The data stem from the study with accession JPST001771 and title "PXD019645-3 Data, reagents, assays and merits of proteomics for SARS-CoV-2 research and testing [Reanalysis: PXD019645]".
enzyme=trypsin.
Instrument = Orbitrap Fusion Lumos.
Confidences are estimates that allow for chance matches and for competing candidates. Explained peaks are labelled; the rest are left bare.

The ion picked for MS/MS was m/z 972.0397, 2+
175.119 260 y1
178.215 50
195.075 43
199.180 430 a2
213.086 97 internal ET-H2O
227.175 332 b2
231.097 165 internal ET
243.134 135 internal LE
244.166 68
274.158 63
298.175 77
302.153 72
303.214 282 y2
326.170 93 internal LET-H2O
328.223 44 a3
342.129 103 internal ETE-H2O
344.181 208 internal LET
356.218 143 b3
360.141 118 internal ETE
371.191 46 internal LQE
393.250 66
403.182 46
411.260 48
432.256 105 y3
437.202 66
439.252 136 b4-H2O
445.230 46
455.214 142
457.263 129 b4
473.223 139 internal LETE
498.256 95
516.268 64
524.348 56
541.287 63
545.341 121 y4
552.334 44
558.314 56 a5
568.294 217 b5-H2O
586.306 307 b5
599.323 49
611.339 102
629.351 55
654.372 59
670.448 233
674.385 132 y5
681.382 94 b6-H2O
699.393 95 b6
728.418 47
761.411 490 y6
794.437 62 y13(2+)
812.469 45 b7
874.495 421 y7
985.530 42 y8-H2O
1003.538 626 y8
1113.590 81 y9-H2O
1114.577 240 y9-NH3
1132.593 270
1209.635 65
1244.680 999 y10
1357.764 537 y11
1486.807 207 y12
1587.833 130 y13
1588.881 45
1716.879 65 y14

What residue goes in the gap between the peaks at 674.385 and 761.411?
Gap 87.026: serine (S), residue mass 87.032.

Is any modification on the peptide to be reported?
No.

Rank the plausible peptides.
#1 LLETELLQEISEIEKR | 99%

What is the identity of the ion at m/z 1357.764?
m/z 1357.764 is assigned as y11, that is, the last 11 residues (LLQEISEIEKR), charge 1+.

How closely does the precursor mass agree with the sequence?
Calculation gives m/z 972.0384, hence an error of +1.3 ppm.

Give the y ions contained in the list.
y1, y2, y3, y4, y5, y6, y7, y8, y10, y11, y12, y13 and y14.